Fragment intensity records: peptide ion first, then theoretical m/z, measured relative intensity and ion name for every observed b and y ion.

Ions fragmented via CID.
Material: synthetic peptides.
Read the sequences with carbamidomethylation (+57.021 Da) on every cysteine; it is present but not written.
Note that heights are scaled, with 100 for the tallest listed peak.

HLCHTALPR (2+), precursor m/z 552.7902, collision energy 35
[
175.119|4 <y1>
251.150|36 <b2>
272.172|14 <y2>
325.147|1 <b5^2+>
347.703|6 <y6^2+>
385.256|4 <y3>
411.181|3 <b3>
417.208|1 <b7^2+>
427.719|10 <y7^2+>
456.293|8 <y4>
465.734|3 <b8^2+>
484.261|26 <y8^2+>
548.240|1 <b4>
557.341|4 <y5>
649.287|4 <b5>
694.399|33 <y6>
720.325|6 <b6>
833.409|15 <b7>
854.430|100 <y7>
930.461|3 <b8>
967.514|10 <y8>
]

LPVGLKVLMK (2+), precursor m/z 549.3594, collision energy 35
[
211.144|12 <b2>
278.153|8 <y2>
304.710|1 <b6^2+>
310.213|7 <b3>
354.244|1 <b7^2+>
366.246|2 <y6^2+>
367.234|7 <b4>
391.237|6 <y3>
394.757|3 <y7^2+>
410.786|2 <b8^2+>
444.291|33 <y8^2+>
476.307|7 <b9^2+>
480.318|7 <b5>
490.306|10 <y4>
492.817|100 <y9^2+>
608.413|4 <b6>
618.401|11 <y5>
707.481|8 <b7>
731.485|8 <y6>
788.506|42 <y7>
820.565|16 <b8>
887.575|30 <y8>
951.606|28 <b9>
984.627|6 <y9>
]

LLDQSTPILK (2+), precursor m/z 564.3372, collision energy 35
[
227.175|24 <b2>
260.197|4 <y2>
286.194|1 <y5^2+>
342.202|10 <b3>
373.281|2 <y3>
393.740|1 <y7^2+>
451.253|13 <y8^2+>
470.261|42 <b4>
470.334|42 <y4>
507.795|10 <y9^2+>
557.293|5 <b5>
571.381|12 <y5>
658.341|40 <b6>
658.413|40 <y6>
755.393|1 <b7>
786.472|16 <y7>
868.477|3 <b8>
901.499|100 <y8>
981.562|8 <b9>
1014.583|3 <y9>
]

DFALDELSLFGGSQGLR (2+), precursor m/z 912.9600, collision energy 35
[
263.103|1 <b2>
288.203|1 <y2>
334.140|4 <b3>
345.224|9 <y3>
411.217|1 <y8^2+>
447.224|3 <b4>
473.283|10 <y4>
511.275|1 <y10^2+>
560.315|15 <y5>
562.251|3 <b5>
617.337|36 <y6>
632.338|1 <y12^2+>
674.358|100 <y7>
691.293|9 <b6>
746.394|4 <y14^2+>
781.912|4 <y15^2+>
804.377|28 <b7>
821.426|89 <y8>
855.446|10 <y16^2+>
891.409|22 <b8>
934.510|30 <y9>
1004.494|24 <b9>
1021.543|51 <y10>
1134.627|22 <y11>
1151.562|38 <b10>
1208.583|17 <b11>
1263.669|6 <y12>
1265.605|9 <b12>
1352.637|6 <b13>
1378.696|8 <y13>
1480.695|6 <b14>
1491.780|1 <y14>
1537.717|2 <b15>
1562.817|1 <y15>
1650.801|7 <b16>
1709.886|1 <y16>
]

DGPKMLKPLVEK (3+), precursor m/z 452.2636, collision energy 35
[
147.113|6 <y1>
173.056|1 <b2>
199.605|1 <b4^2+>
244.658|1 <y4^2+>
265.126|1 <b5^2+>
270.108|1 <b3>
276.155|3 <y2>
293.184|87 <y5^2+>
321.668|1 <b6^2+>
357.231|4 <y6^2+>
375.224|11 <y3>
385.715|3 <b7^2+>
398.203|3 <b4>
413.773|1 <y7^2+>
434.241|5 <b8^2+>
479.294|2 <y8^2+>
488.308|11 <y4>
490.784|2 <b9^2+>
529.244|6 <b5>
540.318|3 <b10^2+>
543.341|1 <y9^2+>
585.361|100 <y5>
591.868|9 <y10^2+>
604.839|20 <b11^2+>
620.378|3 <y11^2+>
642.328|55 <b6>
713.456|2 <y6>
770.423|18 <b7>
826.540|1 <y7>
867.476|1 <b8>
957.580|1 <y8>
980.560|1 <b9>
]

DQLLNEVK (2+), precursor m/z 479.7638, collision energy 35
[
147.113|4 <y1>
244.093|59 <b2>
245.137|5 <y4^2+>
246.181|8 <y2>
357.177|30 <b3>
358.221|5 <y6^2+>
375.224|4 <y3>
422.250|3 <y7^2+>
470.261|20 <b4>
489.267|29 <y4>
584.304|3 <b5>
602.351|61 <y5>
713.346|5 <b6>
715.435|100 <y6>
812.415|8 <b7>
]

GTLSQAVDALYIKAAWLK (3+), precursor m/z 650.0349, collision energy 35
[
259.160|1 <y4^2+>
260.197|1 <y2>
272.160|1 <b3>
358.726|1 <y6^2+>
359.193|3 <b4>
415.268|1 <y7^2+>
446.276|1 <y3>
487.251|4 <b5>
496.800|8 <y8^2+>
517.313|1 <y4>
553.342|4 <y9^2+>
558.288|4 <b6>
588.350|7 <y5>
588.861|7 <y10^2+>
646.374|1 <y11^2+>
657.357|1 <b7>
695.908|38 <y12^2+>
716.396|2 <b14^2+>
716.445|2 <y6>
731.427|55 <y13^2+>
751.914|1 <b15^2+>
772.384|1 <b8>
795.456|38 <y14^2+>
829.529|4 <y7>
838.972|100 <y15^2+>
843.421|2 <b9>
844.954|1 <b16^2+>
895.514|32 <y16^2+>
901.496|1 <b17^2+>
956.505|2 <b10>
992.593|1 <y8>
1105.677|1 <y9>
1119.568|1 <b11>
1176.714|1 <y10>
1232.652|1 <b12>
1291.741|1 <y11>
1390.809|1 <y12>
1589.905|1 <y14>
]

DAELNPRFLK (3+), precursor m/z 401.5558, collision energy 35
[
147.113|2 <y1>
187.071|23 <b2>
204.136|1 <y3^2+>
260.197|1 <y2>
282.187|1 <y4^2+>
316.114|7 <b3>
330.713|7 <y5^2+>
387.735|21 <y6^2+>
398.701|1 <b7^2+>
407.265|1 <y3>
429.198|1 <b4>
444.277|64 <y7^2+>
472.235|3 <b8^2+>
508.798|100 <y8^2+>
543.241|1 <b5>
544.317|5 <y9^2+>
563.366|1 <y4>
640.294|1 <b6>
660.419|1 <y5>
774.462|1 <y6>
796.395|1 <b7>
887.546|1 <y7>
943.463|1 <b8>
]